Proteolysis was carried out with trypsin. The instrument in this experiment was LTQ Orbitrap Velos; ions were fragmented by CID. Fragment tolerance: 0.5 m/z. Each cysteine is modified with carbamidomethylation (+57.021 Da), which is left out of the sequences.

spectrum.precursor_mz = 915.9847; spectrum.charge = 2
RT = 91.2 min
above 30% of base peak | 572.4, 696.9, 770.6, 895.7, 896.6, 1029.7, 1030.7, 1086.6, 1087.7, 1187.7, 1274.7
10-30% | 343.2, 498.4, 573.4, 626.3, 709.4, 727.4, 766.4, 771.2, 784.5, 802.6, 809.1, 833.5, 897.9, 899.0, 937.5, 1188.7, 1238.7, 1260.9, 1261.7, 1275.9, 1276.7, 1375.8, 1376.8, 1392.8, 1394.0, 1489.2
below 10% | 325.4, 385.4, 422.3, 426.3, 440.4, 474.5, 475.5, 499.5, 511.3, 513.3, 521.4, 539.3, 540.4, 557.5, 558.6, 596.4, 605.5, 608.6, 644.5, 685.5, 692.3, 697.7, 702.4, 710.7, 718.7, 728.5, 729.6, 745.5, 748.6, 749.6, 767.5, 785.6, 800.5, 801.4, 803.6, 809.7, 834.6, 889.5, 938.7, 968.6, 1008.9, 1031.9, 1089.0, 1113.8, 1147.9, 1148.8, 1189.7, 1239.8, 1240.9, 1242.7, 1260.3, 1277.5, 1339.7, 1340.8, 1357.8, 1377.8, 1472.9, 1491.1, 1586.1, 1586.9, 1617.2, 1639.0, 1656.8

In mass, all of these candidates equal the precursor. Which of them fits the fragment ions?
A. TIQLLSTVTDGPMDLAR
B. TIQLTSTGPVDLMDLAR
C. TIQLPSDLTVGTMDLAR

Select B (TIQLTSTGPVDLMDLAR).

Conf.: 99%
Fragment assignments: 1086.6 = y10, 1029.7 = y9, 1087.7 = y10 isotope, 1187.7 = y11, 1274.7 = y12, 1030.7 = y9 isotope, 1375.8 = y13, 833.5 = y7, 802.6 = b8, 809.1 = y15++, 1188.7 = y11 isotope, 727.4 = b7-H2O, 1376.8 = y13 isotope, 784.5 = b8-H2O, 626.3 = b6-H2O, 343.2 = b3, 557.5 = b5, 539.3 = b5-H2O, 834.6 = y7 isotope, 474.5 = y4, 644.5 = b6, 745.5 = b7, 1340.8 = b13-NH3, 1339.7 = b13-H2O, 1639.0 = b16-H2O, 558.6 = b5 isotope, 605.5 = y5, 803.6 = b8 isotope, 1113.8 = b11, 1472.9 = b14